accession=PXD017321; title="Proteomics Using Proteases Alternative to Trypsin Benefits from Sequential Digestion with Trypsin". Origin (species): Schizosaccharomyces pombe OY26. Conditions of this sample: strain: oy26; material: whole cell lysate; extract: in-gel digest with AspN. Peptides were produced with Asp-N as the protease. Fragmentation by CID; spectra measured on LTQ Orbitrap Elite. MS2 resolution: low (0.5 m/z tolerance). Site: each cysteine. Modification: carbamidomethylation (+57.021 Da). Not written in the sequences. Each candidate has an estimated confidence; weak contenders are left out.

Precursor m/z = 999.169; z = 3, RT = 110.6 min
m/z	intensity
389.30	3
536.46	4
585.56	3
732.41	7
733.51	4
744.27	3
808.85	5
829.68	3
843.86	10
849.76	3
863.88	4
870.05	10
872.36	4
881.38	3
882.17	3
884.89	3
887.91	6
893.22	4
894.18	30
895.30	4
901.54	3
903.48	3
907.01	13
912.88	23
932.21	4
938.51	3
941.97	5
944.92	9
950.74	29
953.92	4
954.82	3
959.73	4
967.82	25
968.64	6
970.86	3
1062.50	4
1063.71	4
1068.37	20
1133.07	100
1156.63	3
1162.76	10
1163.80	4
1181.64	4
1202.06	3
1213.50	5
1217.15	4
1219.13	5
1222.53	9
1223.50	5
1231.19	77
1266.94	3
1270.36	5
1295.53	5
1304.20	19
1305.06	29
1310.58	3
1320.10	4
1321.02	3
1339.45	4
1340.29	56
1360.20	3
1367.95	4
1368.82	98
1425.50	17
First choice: DEINSIGIRARFNQATFSNEPVFAGLE
Probability correct: 0.99
Alternative assignments: nothing close
Modifications: none | Formula: C132H203N37O43 | Monoisotopic mass: 2994.4835 Da | Protein: Uncharacterized oxidoreductase C26F1.07 (SPAC26F1.07, Q10494) | Position in protein: 291-317 | Protein's organism: Schizosaccharomyces pombe | Neutral mass: 2994.485 Da
Fragment annotation: b16++ 894.18; b17++ 967.82; b25+++ 912.88; b19++ 1068.37; b23++ 1304.20; y21++ 1162.76; b23+++ 870.05; b15++ 843.86; y7 732.41; y22++ 1219.13; y5 536.46; y7 isotope 733.51; y10 1062.50; y4 389.30; y12 1310.58